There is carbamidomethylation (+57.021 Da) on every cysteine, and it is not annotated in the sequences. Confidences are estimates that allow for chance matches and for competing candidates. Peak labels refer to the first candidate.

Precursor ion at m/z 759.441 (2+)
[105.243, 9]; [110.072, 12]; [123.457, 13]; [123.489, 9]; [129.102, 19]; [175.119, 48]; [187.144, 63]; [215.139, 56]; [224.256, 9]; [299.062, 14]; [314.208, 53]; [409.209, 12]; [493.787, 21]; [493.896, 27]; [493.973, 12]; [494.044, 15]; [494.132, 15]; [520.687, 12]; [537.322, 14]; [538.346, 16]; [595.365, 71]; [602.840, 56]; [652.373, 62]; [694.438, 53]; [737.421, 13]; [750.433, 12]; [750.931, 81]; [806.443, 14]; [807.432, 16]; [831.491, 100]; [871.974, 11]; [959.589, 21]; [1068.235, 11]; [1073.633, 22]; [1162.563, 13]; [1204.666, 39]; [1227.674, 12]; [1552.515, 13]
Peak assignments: 175.12 (y1 +R), 538.35 (y4 +HLL), 595.37 (y5 +G), 694.44 (y6 +V), 831.49 (y7 +H), 959.59 (y8 +K), 1073.63 (y9 +N), 537.32 (y9(2+)), 1204.67 (y10 +M), 602.84 (y10(2+)), 652.37 (y11(2+) +V), 215.14 (b2 +TL), 314.21 (b3 +V), 187.14 (a2), 750.43 (parent-18(2+)), 750.93 (parent-17(2+)), 110.07 (imm(H))
Proposed peptides:
1) TLVMNKHVGHLLR (99%)
Modifications: none
Calculated monoisotopic mass: 1516.8660 Da
Matched intensity: 73%
From protein: Glutathione synthetase (GSS, P48637)
Species: Homo sapiens
Precursor neutral mass: 1516.867 Da
Residues the ladder does not order: T1-L2, H10-L12

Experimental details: The analysed material came from Homo sapiens. The sample was digested using trypsin. The data were collected using HCD fragmentation.